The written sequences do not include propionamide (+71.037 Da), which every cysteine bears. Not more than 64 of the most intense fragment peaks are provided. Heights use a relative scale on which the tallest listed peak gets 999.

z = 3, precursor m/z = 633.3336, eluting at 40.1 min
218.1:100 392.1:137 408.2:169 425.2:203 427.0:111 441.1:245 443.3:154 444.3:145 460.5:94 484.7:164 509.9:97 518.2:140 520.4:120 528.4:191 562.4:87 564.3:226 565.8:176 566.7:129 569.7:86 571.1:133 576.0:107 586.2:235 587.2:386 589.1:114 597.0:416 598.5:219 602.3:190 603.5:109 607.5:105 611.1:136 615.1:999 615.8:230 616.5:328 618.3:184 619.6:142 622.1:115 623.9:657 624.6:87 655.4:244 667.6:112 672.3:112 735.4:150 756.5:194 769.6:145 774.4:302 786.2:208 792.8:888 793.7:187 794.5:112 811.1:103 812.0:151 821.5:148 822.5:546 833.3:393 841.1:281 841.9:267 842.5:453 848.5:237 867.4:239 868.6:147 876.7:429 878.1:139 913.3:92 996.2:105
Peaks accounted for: y2 +AK (218.1), y4 +IE (460.5), y7 +GQE (774.4), y10^2 +VEK (565.8), y14^2 (792.8), b8 (867.4), b15^2 (841.1), b16^2 +A (876.7), b6 or b12^2 (655.4), b8+i (868.6)
Best hit: ANEPKDLVEKGQEIEAK
Confidence: 0.99
Mods: none
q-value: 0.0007
Protein: 4-hydroxy-3-methylbut-2-enyl diphosphate reductase (ispH, A0A2A5TA71)
Species: Eubacterium maltosivorans
Order taken from the database: A1-E3, P4-L7, E9-K10, G11-E13, I14-E15

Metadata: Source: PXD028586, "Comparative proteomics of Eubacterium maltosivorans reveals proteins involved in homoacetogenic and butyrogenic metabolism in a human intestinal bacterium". Sample organism: Eubacterium maltosivorans. Conditions of this sample: material: cells; time: late exponential phase. The digest was prepared with trypsin. Setup: LTQ Orbitrap, CID. Fragment tolerance: 0.5 m/z.